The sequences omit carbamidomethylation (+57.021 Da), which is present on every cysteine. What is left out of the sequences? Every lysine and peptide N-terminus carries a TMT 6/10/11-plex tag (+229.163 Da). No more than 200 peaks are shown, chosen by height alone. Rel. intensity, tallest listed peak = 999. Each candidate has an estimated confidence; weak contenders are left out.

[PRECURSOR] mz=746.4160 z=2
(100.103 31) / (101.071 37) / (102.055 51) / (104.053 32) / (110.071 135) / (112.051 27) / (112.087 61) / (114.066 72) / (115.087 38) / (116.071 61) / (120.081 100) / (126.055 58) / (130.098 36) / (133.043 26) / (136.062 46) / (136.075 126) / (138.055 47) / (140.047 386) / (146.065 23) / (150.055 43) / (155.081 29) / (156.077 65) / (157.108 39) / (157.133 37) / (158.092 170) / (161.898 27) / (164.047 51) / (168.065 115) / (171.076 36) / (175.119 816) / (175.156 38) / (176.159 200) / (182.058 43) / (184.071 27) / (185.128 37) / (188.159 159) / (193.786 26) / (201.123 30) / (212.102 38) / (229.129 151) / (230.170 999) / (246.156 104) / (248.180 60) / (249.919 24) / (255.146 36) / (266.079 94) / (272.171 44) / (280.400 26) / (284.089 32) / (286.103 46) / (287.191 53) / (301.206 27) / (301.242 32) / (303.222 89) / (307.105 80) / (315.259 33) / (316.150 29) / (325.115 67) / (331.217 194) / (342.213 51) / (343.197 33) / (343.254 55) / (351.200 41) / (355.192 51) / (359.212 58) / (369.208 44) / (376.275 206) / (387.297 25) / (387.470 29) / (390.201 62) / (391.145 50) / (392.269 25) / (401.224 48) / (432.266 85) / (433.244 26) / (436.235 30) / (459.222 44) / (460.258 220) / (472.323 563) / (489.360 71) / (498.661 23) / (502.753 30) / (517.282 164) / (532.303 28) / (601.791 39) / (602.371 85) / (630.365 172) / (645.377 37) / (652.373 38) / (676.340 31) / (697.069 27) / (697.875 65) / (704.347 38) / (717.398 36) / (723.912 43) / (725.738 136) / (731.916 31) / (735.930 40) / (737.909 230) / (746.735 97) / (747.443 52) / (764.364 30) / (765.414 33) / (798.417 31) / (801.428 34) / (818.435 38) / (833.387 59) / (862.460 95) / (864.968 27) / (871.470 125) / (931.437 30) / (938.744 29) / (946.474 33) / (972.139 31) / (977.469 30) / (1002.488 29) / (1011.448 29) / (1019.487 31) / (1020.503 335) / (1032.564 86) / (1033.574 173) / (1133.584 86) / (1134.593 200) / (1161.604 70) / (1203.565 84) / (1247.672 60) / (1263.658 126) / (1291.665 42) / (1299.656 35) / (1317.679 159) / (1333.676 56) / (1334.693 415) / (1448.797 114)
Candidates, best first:
  TEGISTSDIIAR (99%)
Modified residues: only the fixed ones | Theoretical neutral mass: 1490.8143 Da | Precursor error: +2.1 ppm | Explained intensity: 41% | Measured neutral mass: 1490.817 Da | Order not shown by the fragments: T6-D8
Fragment assignments:
y1: 175.119
y2: 246.156
y4: 472.323
y8: 862.460
y10: 1032.564
y11: 1161.604
b1: 331.217
b2: 460.258
b3: 517.282
b4: 630.365
b5: 717.398
b8: 1020.503
b9: 1133.584
y1-H2O: 157.108
y1-NH3: 158.092
y2-NH3: 229.129
y3-NH3: 342.213
b8-H2O: 1002.488
a1: 303.222
a2: 432.266
a4: 602.371
internal SDI: 316.150
internal STSD: 391.145
imm(E): 102.055
imm(R-NH3): 112.087
intact tag: 230.170

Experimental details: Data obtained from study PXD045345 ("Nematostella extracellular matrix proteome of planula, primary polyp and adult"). The biological material was derived from Nematostella vectensis. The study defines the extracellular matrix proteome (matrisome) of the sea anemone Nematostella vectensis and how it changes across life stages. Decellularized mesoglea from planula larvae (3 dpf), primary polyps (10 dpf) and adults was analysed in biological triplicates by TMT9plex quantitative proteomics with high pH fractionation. Sample details: material: decellularized mesoglea (extracellular matrix). The peptides result from digestion with trypsin. Source instrument: Q Exactive.